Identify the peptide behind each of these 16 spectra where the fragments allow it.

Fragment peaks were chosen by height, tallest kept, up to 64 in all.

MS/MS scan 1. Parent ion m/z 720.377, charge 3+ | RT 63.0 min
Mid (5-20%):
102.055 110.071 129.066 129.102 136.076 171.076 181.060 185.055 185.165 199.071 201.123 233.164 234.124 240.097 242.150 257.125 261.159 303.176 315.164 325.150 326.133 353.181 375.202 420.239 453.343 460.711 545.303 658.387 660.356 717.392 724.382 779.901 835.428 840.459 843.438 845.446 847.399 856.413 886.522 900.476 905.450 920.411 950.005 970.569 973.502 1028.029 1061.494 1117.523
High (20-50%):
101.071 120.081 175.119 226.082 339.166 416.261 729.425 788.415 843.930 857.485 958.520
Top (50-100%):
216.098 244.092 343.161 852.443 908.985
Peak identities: -
Peptide call: unidentified

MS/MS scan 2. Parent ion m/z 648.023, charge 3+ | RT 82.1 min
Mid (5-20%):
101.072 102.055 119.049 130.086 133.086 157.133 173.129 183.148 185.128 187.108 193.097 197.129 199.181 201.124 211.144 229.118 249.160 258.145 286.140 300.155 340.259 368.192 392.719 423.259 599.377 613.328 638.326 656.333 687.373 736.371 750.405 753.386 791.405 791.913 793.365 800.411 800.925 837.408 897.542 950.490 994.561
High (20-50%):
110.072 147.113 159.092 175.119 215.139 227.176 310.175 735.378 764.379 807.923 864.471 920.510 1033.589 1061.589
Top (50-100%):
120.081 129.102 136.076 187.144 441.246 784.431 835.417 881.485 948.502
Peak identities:
129.102: y1-H2O+
130.086: y1-NH3+
147.113: y1+
157.133: AL-CO internal
183.148: LP-CO internal
185.128: AL internal
187.144: a2+
197.129: b2-H2O+
199.181: LI-CO internal
201.124: ID-CO internal
211.144: LP internal
215.139: b2+
227.176: LI internal
229.118: ID internal
300.155: IDA internal
392.719: y7++
441.246: y8++
638.326: PARPTD internal
687.373: y6+
764.379: b7+
784.431: y7+
807.923: y15++
835.417: b8+
864.471: y16++
881.485: y8+
920.510: a9+
948.502: b9+
994.561: y9+
1033.589: a10+
1061.589: b10+
Peptide call: TLIDALDAILPPARPTDK + a sodium ion in place of a proton (+21.982 Da) (site open), probability 90%
Taxon: Drosophila melanogaster

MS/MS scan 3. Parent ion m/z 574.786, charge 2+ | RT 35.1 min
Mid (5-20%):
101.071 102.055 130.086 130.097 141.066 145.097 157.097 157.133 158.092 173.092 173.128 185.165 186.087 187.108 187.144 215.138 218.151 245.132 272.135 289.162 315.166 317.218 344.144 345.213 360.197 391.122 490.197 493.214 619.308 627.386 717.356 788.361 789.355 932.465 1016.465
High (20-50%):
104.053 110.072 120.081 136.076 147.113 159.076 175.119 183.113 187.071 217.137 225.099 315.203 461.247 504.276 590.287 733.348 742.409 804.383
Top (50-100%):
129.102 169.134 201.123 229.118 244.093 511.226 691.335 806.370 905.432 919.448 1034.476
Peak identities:
104.053: M immonium
129.102: y1-H2O+
130.086: y1-NH3+
147.113: y1+
159.076: a2+
187.071: b2+
201.123: y2-NH3+
218.151: y2+
244.093: b3+
317.218: y3+
627.386: y7-CH4SO+
742.409: y8-CH4SO+
Peptide call: N[+0.9840]AGVDGAM[+15.9949]VVAK, probability 55%

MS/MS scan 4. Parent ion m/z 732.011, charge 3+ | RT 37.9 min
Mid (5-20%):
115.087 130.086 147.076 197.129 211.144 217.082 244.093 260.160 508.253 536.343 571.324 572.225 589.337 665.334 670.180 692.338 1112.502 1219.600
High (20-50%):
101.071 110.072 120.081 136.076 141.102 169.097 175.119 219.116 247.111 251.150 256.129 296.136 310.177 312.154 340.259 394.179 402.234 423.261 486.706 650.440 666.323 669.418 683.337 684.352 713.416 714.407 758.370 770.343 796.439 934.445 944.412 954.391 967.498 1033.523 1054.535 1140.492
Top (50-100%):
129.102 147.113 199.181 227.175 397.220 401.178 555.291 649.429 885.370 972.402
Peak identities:
101.071: Q immonium
110.072: H immonium
147.076: y1+
217.082: a2+
256.129: SPA internal
260.160: y2+
296.136: SAH internal
397.220: y3+
401.178: b3+
486.706: b9++
555.291: y5+
665.334: y6-H2O+
666.323: y6-NH3+
770.343: b7+
796.439: y7+
885.370: b8+
944.412: a9+
954.391: b9-H2O+
967.498: y9+
972.402: b9+
1054.535: y10+
1112.502: a11+
1140.492: b11+
Peptide call: DERPGQSDSPASGNLQSAHLQ, probability 99%
Modifications: none; Chemical formula: C88H140N30O36; Taxon: Drosophila melanogaster; Peptide ends: one end was not made by the enzyme

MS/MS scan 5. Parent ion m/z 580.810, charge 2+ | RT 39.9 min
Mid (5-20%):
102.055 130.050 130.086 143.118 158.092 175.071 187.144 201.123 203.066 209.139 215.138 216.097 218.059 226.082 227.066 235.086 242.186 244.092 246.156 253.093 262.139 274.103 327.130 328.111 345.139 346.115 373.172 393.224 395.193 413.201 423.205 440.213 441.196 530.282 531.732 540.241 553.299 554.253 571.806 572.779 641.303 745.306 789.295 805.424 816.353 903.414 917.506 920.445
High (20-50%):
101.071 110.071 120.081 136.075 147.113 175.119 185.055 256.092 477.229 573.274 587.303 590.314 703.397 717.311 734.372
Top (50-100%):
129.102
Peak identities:
101.071: a1+
129.102: y1-H2O+
130.086: y1-NH3+
147.113: y1+
216.097: a2+
226.082: b2-H2O+
227.066: b2-NH3+
244.092: b2+
262.139: y2+
327.130: b3-H2O+
328.111: b3-NH3+
345.139: b3+
373.172: y3-NH3+
440.213: b4-H2O+
441.196: b4-NH3+
477.229: y4+
553.299: b5-H2O+
571.806: p-H2O++
590.314: y5+
703.397: y6+
Peptide call: QDTLILSQN[+0.9840]K, probability 99%
Modifications: deamidation on N9; Chemical formula: C49H85N13O19; Taxon: Drosophila melanogaster

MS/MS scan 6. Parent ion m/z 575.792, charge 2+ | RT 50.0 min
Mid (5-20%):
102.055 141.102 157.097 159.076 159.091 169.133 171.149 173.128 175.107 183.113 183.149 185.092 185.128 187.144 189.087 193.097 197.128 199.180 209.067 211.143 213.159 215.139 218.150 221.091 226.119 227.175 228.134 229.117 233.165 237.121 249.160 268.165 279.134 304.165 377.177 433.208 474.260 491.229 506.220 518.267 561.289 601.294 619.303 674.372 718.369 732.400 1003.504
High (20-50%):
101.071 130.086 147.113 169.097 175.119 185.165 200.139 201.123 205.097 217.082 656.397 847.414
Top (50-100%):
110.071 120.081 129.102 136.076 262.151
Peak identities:
102.055: E immonium
120.081: F immonium
175.119: y1+
205.097: b2+
262.151: y2+
304.165: b3+
377.177: y3+
433.208: b4+
506.220: y4+
601.294: y5-H2O+
619.303: y5+
718.369: y6+
847.414: y7+
1003.504: y9+
Peptide call: FGVEVIEN[+0.9840]SR, probability 99%
Modifications: deamidation on N8; Chemical formula: C50H79N13O18

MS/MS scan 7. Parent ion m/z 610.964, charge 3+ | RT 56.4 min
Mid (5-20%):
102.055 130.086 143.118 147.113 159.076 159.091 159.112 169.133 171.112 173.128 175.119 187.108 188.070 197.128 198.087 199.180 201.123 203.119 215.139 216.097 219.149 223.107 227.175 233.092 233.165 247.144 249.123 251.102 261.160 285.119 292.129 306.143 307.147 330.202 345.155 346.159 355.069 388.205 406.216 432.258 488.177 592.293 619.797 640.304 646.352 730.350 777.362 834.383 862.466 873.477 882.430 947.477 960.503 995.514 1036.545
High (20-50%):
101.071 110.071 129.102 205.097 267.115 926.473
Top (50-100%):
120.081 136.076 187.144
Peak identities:
101.071: Q immonium
102.055: E immonium
110.071: H immonium
120.081: F immonium
136.076: Y immonium
187.144: a2+
197.128: b2-H2O+
215.139: b2+
285.119: y2+
292.129: SGF internal
619.797: y11++
640.304: y5+
777.362: y6+
834.383: y7+
Peptide call: TLQSYSGFIGHLQNHE, probability 90%
Modifications: none; Chemical formula: C81H119N23O26; Taxon: Drosophila melanogaster; Peptide ends: one end was not made by the enzyme

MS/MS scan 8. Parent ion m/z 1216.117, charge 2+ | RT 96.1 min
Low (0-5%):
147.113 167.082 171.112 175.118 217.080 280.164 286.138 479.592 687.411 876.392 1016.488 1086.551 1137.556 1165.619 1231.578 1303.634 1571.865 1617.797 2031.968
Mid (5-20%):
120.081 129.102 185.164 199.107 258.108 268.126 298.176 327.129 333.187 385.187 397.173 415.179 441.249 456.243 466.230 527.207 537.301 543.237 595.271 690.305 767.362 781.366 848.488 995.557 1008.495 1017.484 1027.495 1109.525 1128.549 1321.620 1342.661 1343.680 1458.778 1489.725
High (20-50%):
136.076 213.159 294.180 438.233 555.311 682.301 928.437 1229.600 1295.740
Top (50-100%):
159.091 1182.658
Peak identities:
120.081: F immonium
129.102: y1-H2O+
147.113: y1+
159.091: W immonium
171.112: PT-CO internal
185.164: a2+
199.107: PT internal
213.159: b2+
217.080: SE internal
258.108: EQ internal
268.126: PTS-H2O internal
286.138: PTS internal
294.180: y2+
385.187: WPT internal
415.179: PTSE internal
466.230: y4+
543.237: PTSEQ internal
595.271: y5+
682.301: y6+
690.305: PTSEQF internal
781.366: y7+
928.437: y8+
1016.488: y18++
1027.495: y9+
1109.525: y19++
1128.549: y10+
1229.600: y11+
1617.797: y14+
2031.968: y18+
Peptide call: IVWPTSEQFLTTVFVSEGDFK with an M+1 precursor, probability 99%
Modifications: none; Chemical formula: C115H168N24O34; Taxon: Drosophila melanogaster

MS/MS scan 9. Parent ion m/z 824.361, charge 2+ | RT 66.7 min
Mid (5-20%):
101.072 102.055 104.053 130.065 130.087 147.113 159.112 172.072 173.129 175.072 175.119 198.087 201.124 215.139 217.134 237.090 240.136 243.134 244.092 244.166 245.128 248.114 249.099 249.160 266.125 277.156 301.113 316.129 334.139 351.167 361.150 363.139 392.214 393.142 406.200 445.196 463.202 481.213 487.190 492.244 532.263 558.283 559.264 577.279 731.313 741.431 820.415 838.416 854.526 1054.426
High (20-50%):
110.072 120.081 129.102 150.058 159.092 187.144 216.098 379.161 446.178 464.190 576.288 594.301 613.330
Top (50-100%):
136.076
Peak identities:
101.072: a1+
102.055: E immonium
104.053: M immonium
110.072: H immonium
120.081: F immonium
150.058: y1+
159.092: W immonium
237.090: y2+
248.114: b2-H2O+
249.099: b2-NH3+
266.125: b2+
301.113: GNE internal
363.139: b3-NH3+
463.202: b4-H2O+
464.190: b4-NH3+
481.213: b4+
487.190: WGNE internal
532.263: b9-H2O++
576.288: b5-H2O+
577.279: b5-NH3+
594.301: b5+
731.313: PFWGNE internal
820.415: b7-H2O+
838.416: b7+
1054.426: y9+
Peptide call: QHNTLPFWGNESSM, probability 85%
Modifications: none; Chemical formula: C72H102N20O23S; Peptide ends: one end was not made by the enzyme

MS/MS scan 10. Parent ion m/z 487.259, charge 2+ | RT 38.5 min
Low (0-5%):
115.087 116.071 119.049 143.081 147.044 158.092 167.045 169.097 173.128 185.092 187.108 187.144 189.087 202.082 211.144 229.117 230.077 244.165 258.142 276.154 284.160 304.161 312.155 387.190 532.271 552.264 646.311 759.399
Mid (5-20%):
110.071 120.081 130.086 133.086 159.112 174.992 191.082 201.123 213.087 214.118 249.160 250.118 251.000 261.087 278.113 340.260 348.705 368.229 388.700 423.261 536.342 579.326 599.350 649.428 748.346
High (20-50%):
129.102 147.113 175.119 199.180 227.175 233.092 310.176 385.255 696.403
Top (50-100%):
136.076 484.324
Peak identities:
136.076: Y immonium
158.092: y1-NH3+
175.119: y1+
185.092: PD-CO internal
211.144: PL internal
213.087: PD internal
250.118: a2+
261.087: b2-NH3+
278.113: b2+
312.155: PDV internal
348.705: y6++
368.229: y3-NH3+
385.255: y3+
484.324: y4+
599.350: y5+
696.403: y6+
Peptide call: YNPDVPLR, probability 99%
Modifications: none; Chemical formula: C44H68N12O13; Peptide ends: one end was not made by the enzyme

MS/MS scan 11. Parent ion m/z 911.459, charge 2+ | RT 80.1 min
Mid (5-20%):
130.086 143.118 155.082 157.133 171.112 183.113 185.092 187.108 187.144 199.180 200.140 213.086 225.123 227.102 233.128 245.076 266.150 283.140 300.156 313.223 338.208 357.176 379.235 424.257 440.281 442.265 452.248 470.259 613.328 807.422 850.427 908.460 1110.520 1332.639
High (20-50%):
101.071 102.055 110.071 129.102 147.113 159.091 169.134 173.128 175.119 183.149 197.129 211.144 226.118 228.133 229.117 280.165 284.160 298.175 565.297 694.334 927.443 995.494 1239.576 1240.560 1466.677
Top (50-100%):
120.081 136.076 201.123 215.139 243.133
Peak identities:
102.055: a1+
129.102: y1-H2O+
130.086: y1-NH3+
147.113: y1+
159.091: W immonium
215.139: a2+
225.123: b2-H2O+
228.133: LGG internal
243.133: b2+
300.156: GIE internal
338.208: b3-H2O+
357.176: GGIE internal
442.265: a5+
452.248: b5-H2O+
470.259: b5+
565.297: y4+
694.334: y5+
807.422: y6+
908.460: y7+
995.494: y8+
1110.520: y9+
1239.576: y10+
1466.677: y13+
Peptide call: ELLGGIEDSTLESW[+31.9898]IK, probability 85%
Modifications: dioxidation on W14; Chemical formula: C80H128N18O30; Taxon: Drosophila melanogaster

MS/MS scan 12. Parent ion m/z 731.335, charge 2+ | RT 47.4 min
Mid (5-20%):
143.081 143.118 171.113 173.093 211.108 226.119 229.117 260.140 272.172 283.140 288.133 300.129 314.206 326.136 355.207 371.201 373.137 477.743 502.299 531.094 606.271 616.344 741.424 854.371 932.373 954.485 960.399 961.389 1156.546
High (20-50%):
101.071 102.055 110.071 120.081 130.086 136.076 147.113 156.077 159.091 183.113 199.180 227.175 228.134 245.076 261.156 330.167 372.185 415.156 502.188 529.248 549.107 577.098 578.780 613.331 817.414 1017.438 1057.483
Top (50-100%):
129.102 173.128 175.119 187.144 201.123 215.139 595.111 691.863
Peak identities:
102.055: E immonium
120.081: F immonium
129.102: y1-H2O+
130.086: y1-NH3+
136.076: Y immonium
147.113: y1+
173.128: a2+
183.113: b2-H2O+
201.123: b2+
261.156: y3+
330.167: b3+
372.185: y4-H2O+
606.271: y6+
Peptide call: SLENYTFTDEGGK with an M+1 precursor, probability 99%
Modifications: none; Chemical formula: C63H93N15O25; Taxon: Drosophila melanogaster

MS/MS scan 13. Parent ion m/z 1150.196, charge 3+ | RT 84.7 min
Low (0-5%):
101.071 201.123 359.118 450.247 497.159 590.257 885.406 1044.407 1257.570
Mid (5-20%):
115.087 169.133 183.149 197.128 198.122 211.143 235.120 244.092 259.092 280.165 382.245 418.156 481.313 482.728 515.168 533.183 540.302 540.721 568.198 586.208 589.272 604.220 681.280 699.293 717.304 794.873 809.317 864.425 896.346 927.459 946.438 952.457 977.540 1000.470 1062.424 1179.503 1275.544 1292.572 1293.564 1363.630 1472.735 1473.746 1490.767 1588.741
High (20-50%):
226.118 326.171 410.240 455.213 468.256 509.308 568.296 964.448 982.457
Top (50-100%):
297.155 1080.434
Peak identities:
101.071: Q immonium
169.133: PV-CO internal
183.149: LP-CO internal
197.128: PV internal
201.123: SL internal
211.143: LP internal
226.118: y4-NH3++
235.120: PH internal
244.092: DGA internal
259.092: EE internal
297.155: PQA internal
326.171: PVE internal
359.118: DGAD internal
410.240: LPQA internal
418.156: b5+
450.247: y4-H2O+
455.213: PVEE internal
468.256: y4+
509.308: PQALV internal
515.168: b6-H2O+
533.183: b6+
540.721: y10++
568.296: PVEEL internal
586.208: b7-H2O+
590.257: y11++
604.220: b7+
699.293: b8-H2O+
717.304: b8+
794.873: y15++
809.317: y7+
885.406: y9-H3PO4+
896.346: y8+
982.457: y10-H3PO4+
1062.424: y10-H2O+
1080.434: y10+
1179.503: y11+
1275.544: b13-H2O+
1293.564: b13+
1363.630: y13+
1490.767: y15-H3PO4+
1588.741: y15+
Peptide call: SSDGADALFNDSLPVEELPQALVPSSSSS[+79.9663]PHSK, probability 70%; alternatively SSDGADALFNDSLPVEELPQALVPSSSS[+79.9663]SPHSK, probability 10%; alternatively SSDGADALFNDSLPVEELPQALVPSSS[+79.9663]SSPHSK, probability 10%
The peaks do not settle the modification site.
Taxon: Drosophila melanogaster

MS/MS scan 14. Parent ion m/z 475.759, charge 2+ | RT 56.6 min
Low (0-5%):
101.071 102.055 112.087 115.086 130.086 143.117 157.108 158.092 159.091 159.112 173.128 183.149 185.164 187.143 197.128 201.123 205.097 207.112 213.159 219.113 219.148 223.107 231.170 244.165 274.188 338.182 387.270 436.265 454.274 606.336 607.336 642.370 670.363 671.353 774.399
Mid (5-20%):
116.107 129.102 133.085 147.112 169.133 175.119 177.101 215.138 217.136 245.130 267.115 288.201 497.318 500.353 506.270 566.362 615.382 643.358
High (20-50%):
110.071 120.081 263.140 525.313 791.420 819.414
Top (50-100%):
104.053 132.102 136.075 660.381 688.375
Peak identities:
104.053: M immonium
112.087: R-NH3 immonium
132.102: y1+
136.075: Y immonium
173.128: LS-CO internal
201.123: LS internal
245.130: y2-H2O+
263.140: y2+
436.265: b4-H2O+
454.274: b4+
497.318: a5+
525.313: b5+
660.381: a6+
670.363: b6-H2O+
671.353: b6-NH3+
688.375: b6+
791.420: a7+
819.414: b7+
Peptide call: RPLSAYML, probability 95%
Modifications: none; Chemical formula: C43H71N11O11S; Peptide ends: one end was not made by the enzyme

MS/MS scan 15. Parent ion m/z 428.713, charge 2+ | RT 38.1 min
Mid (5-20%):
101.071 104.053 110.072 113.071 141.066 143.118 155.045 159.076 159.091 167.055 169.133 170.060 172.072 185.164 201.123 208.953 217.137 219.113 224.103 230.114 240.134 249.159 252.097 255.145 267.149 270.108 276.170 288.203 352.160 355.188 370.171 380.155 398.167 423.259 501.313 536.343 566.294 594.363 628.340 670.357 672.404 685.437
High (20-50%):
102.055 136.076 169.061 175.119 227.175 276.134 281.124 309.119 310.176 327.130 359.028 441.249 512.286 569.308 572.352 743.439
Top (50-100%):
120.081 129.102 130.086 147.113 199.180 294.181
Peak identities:
102.055: a1+
120.081: F immonium
129.102: y1-H2O+
130.086: y1-NH3+
147.113: y1+
159.076: a2+
169.061: b2-H2O+
219.113: AF internal
230.114: TGA internal
270.108: b3-H2O+
276.134: GAF internal
276.170: y2-H2O+
294.181: y2+
327.130: b4-H2O+
355.188: y7-H2O++
398.167: b5-H2O+
441.249: y3+
512.286: y4+
569.308: y5+
670.357: y6+
Peptide call: EGTGAFFK, probability 99%
Modifications: none; Chemical formula: C40H57N9O12; Taxon: Drosophila melanogaster; Peptide ends: one end was not made by the enzyme

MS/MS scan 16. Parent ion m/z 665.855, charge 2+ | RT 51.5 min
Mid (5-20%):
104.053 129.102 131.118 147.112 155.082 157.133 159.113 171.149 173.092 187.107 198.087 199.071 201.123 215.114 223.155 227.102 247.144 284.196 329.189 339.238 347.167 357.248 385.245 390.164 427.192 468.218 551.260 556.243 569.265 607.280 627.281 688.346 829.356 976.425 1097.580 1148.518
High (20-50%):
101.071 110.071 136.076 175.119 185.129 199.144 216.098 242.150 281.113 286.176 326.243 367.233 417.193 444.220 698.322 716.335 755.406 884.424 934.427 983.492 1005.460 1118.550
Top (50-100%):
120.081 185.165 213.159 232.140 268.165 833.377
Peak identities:
136.076: Y immonium
155.082: AT-H2O internal
157.133: LA-CO internal
173.092: AT internal
175.119: y1+
185.129: LA internal
185.165: a2+
213.159: b2+
215.114: y2-NH3+
227.102: PE internal
232.140: y2+
268.165: LAT-H2O internal
284.196: VLA internal
286.176: LAT internal
326.243: b3+
347.167: y3+
385.245: VLAT internal
390.164: PEY internal
417.193: y7++
427.192: y4-NH3+
444.220: y4+
551.260: y10-NH3++
607.280: y5+
833.377: y7+
934.427: y8+
1005.460: y9+
1118.550: y10+
Peptide call: IVLATPEYPN[+0.9840]GR, probability 99%
Modifications: deamidation on N10; Chemical formula: C60H95N15O19; Taxon: Drosophila melanogaster

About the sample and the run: Sampled organism(s): Drosophila melanogaster. The protease used was trypsin. The instrument in this experiment was Q Exactive; ions were fragmented by HCD.